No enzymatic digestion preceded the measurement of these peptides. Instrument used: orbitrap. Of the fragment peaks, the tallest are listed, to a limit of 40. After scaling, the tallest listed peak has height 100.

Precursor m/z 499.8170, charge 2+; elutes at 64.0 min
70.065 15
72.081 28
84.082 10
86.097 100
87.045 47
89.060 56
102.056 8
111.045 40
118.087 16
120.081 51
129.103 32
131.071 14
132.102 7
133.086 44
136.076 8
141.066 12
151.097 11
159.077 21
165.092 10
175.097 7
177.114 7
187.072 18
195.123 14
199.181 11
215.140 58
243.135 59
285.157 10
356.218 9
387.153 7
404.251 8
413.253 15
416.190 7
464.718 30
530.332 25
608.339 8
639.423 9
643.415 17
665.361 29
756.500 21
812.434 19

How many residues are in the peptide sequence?
9 residues long.

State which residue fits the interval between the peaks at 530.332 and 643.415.
A difference of 113.083 is observed; it matches leucine or isoleucine (L/I), residue mass 113.084.

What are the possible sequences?
LEIIKQGVV
ID confidence: 85%
Alternatives: IELLRLEL (confidence 10%)
More than one sequence is compatible with the scan.

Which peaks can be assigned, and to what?
72.08 is Imm-V | 84.08 is Imm-K-17 | 86.10 is Imm-L/I | 102.06 is Imm-E | 118.09 is y1 | 215.14 is a2 | 243.14 is b2 | 285.16 is QGV internal | 356.22 is b3 | 413.25 is KQGV internal | 530.33 is y5 | 643.42 is y6 | 756.50 is y7

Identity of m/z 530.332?
It is y5 at m/z 530.332: the last 5 residues (KQGVV), charge 1+.